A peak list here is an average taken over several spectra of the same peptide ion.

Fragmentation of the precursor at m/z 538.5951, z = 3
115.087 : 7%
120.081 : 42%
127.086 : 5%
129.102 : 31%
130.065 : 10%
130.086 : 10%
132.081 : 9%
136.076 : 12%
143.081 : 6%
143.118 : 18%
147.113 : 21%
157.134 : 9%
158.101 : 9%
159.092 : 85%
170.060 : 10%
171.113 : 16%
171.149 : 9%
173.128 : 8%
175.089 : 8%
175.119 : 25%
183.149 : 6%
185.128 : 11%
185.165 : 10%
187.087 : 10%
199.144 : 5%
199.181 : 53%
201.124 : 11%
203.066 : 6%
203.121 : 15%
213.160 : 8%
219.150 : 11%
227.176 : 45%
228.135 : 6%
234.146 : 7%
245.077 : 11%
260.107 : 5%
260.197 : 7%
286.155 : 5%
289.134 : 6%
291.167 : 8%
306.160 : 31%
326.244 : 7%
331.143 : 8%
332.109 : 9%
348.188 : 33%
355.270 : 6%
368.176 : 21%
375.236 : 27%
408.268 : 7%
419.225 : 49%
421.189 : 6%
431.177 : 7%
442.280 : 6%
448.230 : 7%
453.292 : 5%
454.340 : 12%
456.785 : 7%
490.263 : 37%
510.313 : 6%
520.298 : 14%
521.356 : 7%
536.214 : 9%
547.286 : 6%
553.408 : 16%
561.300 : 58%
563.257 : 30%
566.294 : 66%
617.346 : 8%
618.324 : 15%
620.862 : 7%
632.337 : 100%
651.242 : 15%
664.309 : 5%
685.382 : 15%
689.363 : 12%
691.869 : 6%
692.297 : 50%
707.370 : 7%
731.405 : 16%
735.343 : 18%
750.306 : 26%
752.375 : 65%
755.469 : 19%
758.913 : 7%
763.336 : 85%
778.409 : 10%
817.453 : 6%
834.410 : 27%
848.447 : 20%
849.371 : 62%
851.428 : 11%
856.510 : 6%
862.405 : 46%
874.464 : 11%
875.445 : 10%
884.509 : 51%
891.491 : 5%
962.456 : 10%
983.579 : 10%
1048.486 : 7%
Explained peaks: immonium F = 120.08, y1-H2O = 129.10, y1-NH3 = 130.09, immonium Y = 136.08, y1 = 147.11, immonium W = 159.09, y2 = 234.15, y3 = 291.17, y4 = 348.19, y7-NH3 2+ = 368.18, y5 = 419.23, b3 = 448.23, b4 = 563.26, y6 = 566.29, a5 = 664.31, b5 = 692.30, y7-NH3 = 735.34, y7 = 752.38, b6 = 763.34, y8-NH3 = 834.41, b7 = 862.41, b8 = 1048.49
Suggested sequence: RYQDEAVWFAGGSK 0.99
Modifications: none
Theoretical neutral mass: 1612.7634 Da
Cleavages seen: 11 of 13
Source protein: Uncharacterized protein YgfM (ygfM, P64557)
Position in protein: 20-33
Residues whose order the peaks leave open: R1-Q3

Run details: Origin (species): Escherichia coli. Peptide fragmentation: HCD.